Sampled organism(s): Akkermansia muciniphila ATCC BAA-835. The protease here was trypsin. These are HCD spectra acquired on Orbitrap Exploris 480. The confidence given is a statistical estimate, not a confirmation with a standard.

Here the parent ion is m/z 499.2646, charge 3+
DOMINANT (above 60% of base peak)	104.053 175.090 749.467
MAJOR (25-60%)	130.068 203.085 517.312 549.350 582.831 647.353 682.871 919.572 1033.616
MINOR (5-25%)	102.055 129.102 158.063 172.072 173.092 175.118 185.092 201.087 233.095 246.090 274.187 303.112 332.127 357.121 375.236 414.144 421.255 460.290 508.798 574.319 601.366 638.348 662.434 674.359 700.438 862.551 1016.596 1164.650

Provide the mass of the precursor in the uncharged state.
Mass (neutral) 1494.772 Da, computed as (m/z − 1.00728) × 3.

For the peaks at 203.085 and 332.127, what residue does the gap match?
It works out to 129.042, which fits glutamate (E) (residue mass 129.043).

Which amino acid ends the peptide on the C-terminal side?
The residue is arginine (R).

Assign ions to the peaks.
102.055 (immonium E); 104.053 (immonium M); 172.072 (internal NG); 173.092 (internal AE-CO); 175.090 (a2); 175.118 (y1); 201.087 (internal AE); 203.085 (b2); 246.090 (internal MN); 274.187 (y2); 303.112 (internal MNG); 332.127 (b3); 375.236 (y6^2); 421.255 (y3); 460.290 (y8^2); 508.798 (y9-NH3^2); 517.312 (y9^2); 549.350 (y4); 574.319 (y10-NH3^2); 582.831 (y10^2); 638.348 (y11-H2O^2); 647.353 (y11^2); 662.434 (y5); 674.359 (y12-NH3^2); 682.871 (y12^2); 749.467 (y6); 862.551 (y7); 919.572 (y8); 1016.596 (y9-NH3); 1033.616 (y9); 1164.650 (y10)

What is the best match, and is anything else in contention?
MAEMNGISLKFVR
Confidence: 0.99
Also possible: none

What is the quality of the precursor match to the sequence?
The calculated m/z is 499.2635, so the error is +2.2 ppm.

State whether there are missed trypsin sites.
It contains 1, located after K10.

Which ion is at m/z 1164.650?
The ion observed at m/z 1164.650 is y10. It represents the last 10 residues (MNGISLKFVR), charge 1+.